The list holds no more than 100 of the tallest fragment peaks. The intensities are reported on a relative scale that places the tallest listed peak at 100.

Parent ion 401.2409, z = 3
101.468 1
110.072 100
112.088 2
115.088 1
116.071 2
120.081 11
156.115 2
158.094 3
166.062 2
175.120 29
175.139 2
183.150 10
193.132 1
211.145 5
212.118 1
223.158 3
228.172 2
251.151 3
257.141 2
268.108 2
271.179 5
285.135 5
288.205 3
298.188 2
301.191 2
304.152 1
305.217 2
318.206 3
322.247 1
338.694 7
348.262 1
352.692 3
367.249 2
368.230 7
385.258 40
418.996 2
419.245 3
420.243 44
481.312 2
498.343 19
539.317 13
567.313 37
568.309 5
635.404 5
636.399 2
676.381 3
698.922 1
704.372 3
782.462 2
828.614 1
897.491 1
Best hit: (tmtpro)-DFHLPLR
Probability correct: 99%
Modified residues: a TMTpro tag on the N-terminus
Formula: C50[13C]7H89N13[15N]2O13
Explained intensity: 89%
Backbone bonds with an ion: 6 of 6
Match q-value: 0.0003
Source protein: Carboxypeptidase M (Cpm, Q80V42)
Measured neutral mass: 1200.701 Da
Order not shown by the fragments: none
Assigned peaks:
110.072 → imm H
112.088 → imm R-NH3
120.081 → imm F
158.094 → y1-NH3
175.120 → y1
183.150 → int LP-CO
193.132 → y3^2
211.145 → int LP
223.158 → int HL-CO
251.151 → int HL
257.141 → int FH-CO
271.179 → y2-NH3
285.135 → int FH
288.205 → y2
305.217 → whole tag
318.206 → y5^2
352.692 → b3^2
367.249 → y3-H2O
368.230 → y3-NH3
385.258 → y3
420.243 → b1
481.312 → y4-NH3
498.343 → y4
539.317 → a2
567.313 → b2
635.404 → y5
676.381 → a3
704.372 → b3

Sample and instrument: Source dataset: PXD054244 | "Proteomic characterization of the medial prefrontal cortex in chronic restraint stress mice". Source organism: Mus musculus. Experimental condition: material: medial prefrontal cortex. Cleaved with trypsin. Recorded on Orbitrap Fusion Lumos.